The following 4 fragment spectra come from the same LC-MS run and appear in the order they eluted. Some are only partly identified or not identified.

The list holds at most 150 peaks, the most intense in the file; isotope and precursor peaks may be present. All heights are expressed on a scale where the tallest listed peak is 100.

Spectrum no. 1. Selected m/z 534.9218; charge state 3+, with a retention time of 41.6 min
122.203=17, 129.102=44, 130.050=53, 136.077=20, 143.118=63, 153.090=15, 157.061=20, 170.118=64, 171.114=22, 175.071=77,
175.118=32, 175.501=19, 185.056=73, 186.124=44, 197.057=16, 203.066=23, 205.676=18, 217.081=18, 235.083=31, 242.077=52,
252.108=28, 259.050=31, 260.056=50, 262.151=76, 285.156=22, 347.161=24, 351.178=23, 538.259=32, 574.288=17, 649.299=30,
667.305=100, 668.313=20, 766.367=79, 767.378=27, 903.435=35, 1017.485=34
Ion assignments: 175.12 (y1), 262.15 (y2), 538.26 (y4), 667.31 (y5), 766.37 (y6), 903.44 (y7), 1017.49 (y8), 203.07 (b2), 649.30 (y5-H2O), 185.06 (b2-H2O), 242.08 (b3-H2O), 175.07 (a2), 143.12 (internal GI-CO), 171.11 (internal GI), 217.08 (internal ES), 252.11 (internal NH), 285.16 (internal GIN), 351.18 (internal VNH), 668.31 (y5 isotope)
Assignment: DSGINVNHVEFESR, probability 99%
Error: +0.1 ppm; Share of listed intensity explained: 62%

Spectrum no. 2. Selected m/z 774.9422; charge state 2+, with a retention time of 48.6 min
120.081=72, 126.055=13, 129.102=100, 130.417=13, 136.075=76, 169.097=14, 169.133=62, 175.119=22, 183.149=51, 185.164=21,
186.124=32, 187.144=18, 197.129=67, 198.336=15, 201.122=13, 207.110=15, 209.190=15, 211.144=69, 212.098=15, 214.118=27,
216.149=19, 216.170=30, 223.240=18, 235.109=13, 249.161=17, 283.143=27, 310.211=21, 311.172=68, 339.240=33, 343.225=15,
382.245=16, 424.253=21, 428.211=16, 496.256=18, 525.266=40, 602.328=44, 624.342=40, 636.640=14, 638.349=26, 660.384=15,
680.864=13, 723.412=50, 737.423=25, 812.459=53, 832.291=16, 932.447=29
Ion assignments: 602.33 (y6), 812.46 (y8), 211.14 (b2), 310.21 (b3), 424.25 (b4), 638.35 (b6), 737.42 (b7), 183.15 (a2), 311.17 (internal PVN), 339.24 (internal PIK), 428.21 (internal VNVD), 525.27 (internal PVNVD), 624.34 (internal PIKGNN)
Assignment: IPVNVDVPIKGNNVA, probability 80% or anything else, probability 20%

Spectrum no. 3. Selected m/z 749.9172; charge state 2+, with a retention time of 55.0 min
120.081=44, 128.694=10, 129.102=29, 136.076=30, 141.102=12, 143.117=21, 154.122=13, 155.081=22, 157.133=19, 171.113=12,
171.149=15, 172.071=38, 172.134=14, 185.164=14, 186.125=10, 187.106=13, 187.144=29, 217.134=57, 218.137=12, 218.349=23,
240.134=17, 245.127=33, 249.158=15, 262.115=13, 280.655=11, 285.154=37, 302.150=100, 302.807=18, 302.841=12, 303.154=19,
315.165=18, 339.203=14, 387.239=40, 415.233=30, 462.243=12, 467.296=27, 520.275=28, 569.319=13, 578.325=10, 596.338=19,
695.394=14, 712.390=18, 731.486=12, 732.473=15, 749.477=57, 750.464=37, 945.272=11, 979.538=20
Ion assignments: 520.28 (y5), 172.07 (b2), 285.15 (b3), 712.39 (b7), 979.54 (b10), 120.08 (immonium F)
Assignment: GNLVEKAPGIPFGIS, probability 50% or anything else, probability 50%

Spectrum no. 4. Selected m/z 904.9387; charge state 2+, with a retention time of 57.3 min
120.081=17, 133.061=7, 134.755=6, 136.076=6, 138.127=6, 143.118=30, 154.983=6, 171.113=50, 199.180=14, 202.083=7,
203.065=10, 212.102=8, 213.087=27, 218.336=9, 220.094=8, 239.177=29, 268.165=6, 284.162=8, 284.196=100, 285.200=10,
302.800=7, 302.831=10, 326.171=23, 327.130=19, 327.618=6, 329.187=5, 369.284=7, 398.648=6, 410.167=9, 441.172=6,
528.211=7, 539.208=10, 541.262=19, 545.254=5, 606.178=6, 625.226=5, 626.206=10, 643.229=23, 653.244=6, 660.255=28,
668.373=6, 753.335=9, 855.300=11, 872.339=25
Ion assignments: 133.06 (y1), 220.09 (y2), 660.26 (y6), 872.34 (y8), 171.11 (b2), 284.20 (b3), 202.08 (y2-H2O), 203.07 (y2-NH3), 643.23 (y6-NH3), 143.12 (a2), 212.10 (internal PN), 213.09 (internal PD), 326.17 (internal IPD), 327.13 (internal DPN), 441.17 (internal PNDN), 539.21 (internal PDPND), 541.26 (internal PDLSQ), 285.20 (b3 isotope)
Assignment: GLLIPDLSQPDPNDNSN, probability 80% or anything else, probability 20%

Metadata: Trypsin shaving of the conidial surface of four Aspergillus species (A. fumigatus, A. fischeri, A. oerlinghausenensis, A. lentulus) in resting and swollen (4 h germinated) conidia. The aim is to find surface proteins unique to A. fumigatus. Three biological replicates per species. Recorded for this sample: material: conidial surface peptides (trypsin shaving); medium: potato dextrose agar. Enzymatic digestion was performed using trypsin. Instrument for these spectra: Q Exactive HF.